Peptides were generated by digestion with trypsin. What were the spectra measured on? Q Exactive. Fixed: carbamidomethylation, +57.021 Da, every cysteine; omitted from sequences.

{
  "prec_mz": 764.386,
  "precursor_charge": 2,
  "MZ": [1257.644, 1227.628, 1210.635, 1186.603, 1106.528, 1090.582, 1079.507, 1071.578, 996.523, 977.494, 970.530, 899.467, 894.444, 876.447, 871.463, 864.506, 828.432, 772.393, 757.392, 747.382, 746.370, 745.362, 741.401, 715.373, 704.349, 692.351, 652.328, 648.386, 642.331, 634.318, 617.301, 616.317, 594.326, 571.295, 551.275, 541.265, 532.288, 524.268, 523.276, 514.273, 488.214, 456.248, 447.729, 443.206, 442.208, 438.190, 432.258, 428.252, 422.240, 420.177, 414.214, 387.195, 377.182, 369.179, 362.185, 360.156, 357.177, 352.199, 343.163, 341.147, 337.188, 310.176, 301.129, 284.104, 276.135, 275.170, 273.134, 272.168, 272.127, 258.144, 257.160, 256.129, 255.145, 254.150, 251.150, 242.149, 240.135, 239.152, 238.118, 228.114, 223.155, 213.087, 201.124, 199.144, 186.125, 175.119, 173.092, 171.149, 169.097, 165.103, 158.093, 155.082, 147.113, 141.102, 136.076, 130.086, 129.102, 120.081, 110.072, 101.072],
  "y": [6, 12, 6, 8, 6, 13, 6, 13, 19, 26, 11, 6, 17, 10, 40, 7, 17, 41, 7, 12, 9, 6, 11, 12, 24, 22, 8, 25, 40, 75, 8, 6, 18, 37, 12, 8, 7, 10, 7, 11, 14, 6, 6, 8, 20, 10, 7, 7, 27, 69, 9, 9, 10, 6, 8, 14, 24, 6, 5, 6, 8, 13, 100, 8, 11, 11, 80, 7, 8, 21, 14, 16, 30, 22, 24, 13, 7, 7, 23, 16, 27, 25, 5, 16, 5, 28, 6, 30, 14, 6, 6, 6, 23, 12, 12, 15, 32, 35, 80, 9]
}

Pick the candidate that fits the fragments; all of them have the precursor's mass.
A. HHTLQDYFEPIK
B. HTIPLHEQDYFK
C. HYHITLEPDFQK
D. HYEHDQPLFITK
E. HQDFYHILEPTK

Candidate C.

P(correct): 0.99
Assigned peaks:
| m/z | ion |
|---|---|
| 301.129 | b2+ |
| 110.072 | imm H |
| 273.134 | a2+ |
| 634.318 | y5+ |
| 420.177 | b3-H2O+ |
| 120.081 | imm F |
| 129.102 | y1-H2O+ |
| 422.240 | y3+ |
| 223.155 | int(HI-CO) |
| 977.494 | y8+ |
| 213.087 | int(PD) |
| 251.150 | int(HI) |
| 147.113 | y1+ |
| 258.144 | y2-NH3+ |
| 894.444 | b7+ |
| 130.086 | y1-NH3+ |
| 360.156 | int(PDF) |
| 257.160 | y2-H2O+ |
| 488.214 | int(PDFQ) |
| 1090.582 | y9+ |
| 747.382 | b6-H2O+ |
| 136.076 | imm Y |
| 551.275 | b4+ |
| 1227.628 | y10+ |
| 276.135 | int(FQ) |
| 275.170 | y2+ |
| 438.190 | b3+ |
| 876.447 | y7+ |
| 414.214 | int(YHI) |
| 101.072 | imm Q |
| 617.301 | y5-NH3+ |
| 652.328 | b5+ |
| 523.276 | a4+ |
| 616.317 | y5-H2O+ |
| 745.362 | y6-H2O+ |
| 1106.528 | b9+ |
| 352.199 | int(HIT) |
| 447.729 | b7++ |